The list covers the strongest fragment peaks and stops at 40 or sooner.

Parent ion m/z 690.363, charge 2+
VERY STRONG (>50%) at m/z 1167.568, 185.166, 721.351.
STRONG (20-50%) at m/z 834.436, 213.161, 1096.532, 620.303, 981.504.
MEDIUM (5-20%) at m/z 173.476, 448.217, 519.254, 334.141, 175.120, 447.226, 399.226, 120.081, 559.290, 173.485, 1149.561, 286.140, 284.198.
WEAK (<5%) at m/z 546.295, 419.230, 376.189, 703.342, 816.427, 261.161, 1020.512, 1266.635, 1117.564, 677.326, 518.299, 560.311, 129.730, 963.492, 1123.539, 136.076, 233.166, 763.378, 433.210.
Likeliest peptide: LVADFLTTAGTDR (confidence 99%)
PTMs: none
Theoretical neutral mass: 1378.7092 Da
Intensity explained: 92%
Protein match: Ribose-phosphate pyrophosphokinase (prsA, Q72BQ9)
Residues: 112-124
Species: Nitratidesulfovibrio vulgaris
Residues the ladder does not order: G10-D12
Ion assignments: 175.120 -> y1, 448.217 -> y4, 519.254 -> y5, 620.303 -> y6, 721.351 -> y7, 834.436 -> y8, 981.504 -> y9, 1096.532 -> y10, 1167.568 -> y11, 1266.635 -> y12, 213.161 -> b2, 284.198 -> b3, 399.226 -> b4, 546.295 -> b5, 703.342 -> y7-H2O, 816.427 -> y8-H2O, 963.492 -> y9-H2O, 1149.561 -> y11-H2O, 185.166 -> a2, 518.299 -> a5, 233.166 -> FL-CO internal, 261.161 -> FL internal, 286.140 -> VAD internal, 334.141 -> ADF internal, 376.189 -> DFL internal, 433.210 -> VADF internal, 447.226 -> ADFL internal, 120.081 -> Imm-F

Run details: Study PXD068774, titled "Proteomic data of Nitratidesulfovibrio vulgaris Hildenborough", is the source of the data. Species sampled: Nitratidesulfovibrio vulgaris str. Hildenborough. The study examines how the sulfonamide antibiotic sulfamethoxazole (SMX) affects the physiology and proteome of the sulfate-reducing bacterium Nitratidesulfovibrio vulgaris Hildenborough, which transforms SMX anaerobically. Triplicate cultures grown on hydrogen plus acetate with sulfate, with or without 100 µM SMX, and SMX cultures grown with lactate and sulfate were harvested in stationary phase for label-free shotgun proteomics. Conditions of this sample: strain: Hildenborough DSM 644; material: whole cell pellet; treatment: no sulfamethoxazole; dose: 0 µM; medium: hydrogen, acetate, sulfate; time: day 31, late stationary phase; extract: tryptic digest of crude extract. Enzymatic digestion was performed using trypsin. Fragmentation: HCD; instrument: Orbitrap Fusion.